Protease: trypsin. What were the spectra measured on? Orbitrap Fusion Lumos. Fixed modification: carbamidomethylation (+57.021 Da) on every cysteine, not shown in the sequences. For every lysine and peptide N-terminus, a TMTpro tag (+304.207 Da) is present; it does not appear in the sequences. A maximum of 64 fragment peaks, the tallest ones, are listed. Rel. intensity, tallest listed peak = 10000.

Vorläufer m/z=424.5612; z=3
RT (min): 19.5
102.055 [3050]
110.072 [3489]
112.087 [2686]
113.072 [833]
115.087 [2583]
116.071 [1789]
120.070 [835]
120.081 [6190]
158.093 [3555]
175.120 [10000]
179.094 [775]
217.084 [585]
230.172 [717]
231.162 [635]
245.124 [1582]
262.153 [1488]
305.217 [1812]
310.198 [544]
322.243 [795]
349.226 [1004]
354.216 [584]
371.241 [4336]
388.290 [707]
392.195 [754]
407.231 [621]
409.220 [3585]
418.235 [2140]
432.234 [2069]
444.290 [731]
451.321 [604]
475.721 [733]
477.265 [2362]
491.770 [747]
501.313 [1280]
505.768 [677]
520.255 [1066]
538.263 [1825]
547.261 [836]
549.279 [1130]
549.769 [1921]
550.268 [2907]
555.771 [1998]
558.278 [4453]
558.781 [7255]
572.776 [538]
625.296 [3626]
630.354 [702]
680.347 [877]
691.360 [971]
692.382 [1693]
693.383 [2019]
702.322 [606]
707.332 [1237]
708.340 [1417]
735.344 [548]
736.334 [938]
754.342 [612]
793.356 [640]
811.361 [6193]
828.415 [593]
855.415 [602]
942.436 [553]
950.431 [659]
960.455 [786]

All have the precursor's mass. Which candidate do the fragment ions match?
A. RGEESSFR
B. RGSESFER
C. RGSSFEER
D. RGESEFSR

Candidate D. Number of matched b and y ions: 8 for A, 6 for B, 5 for C and 11 for D.

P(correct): 0.99
Assigned peaks: 175.120 -> y1; 262.153 -> y2; 409.220 -> y3; 538.263 -> y4; 625.296 -> y5; 754.342 -> y6; 811.361 -> y7; 231.162 -> b1++; 432.234 -> b5++; 505.768 -> b6++; 549.279 -> b7++; 158.093 -> y1-NH3; 245.124 -> y2-NH3; 392.195 -> y3-NH3; 520.255 -> y4-H2O; 736.334 -> y6-H2O; 793.356 -> y7-H2O; 501.313 -> b2-NH3; 630.354 -> b3-NH3; 217.084 -> int. ES; 102.055 -> E immonium; 112.087 -> R-NH3 immonium; 120.081 -> F immonium; 305.217 -> whole tag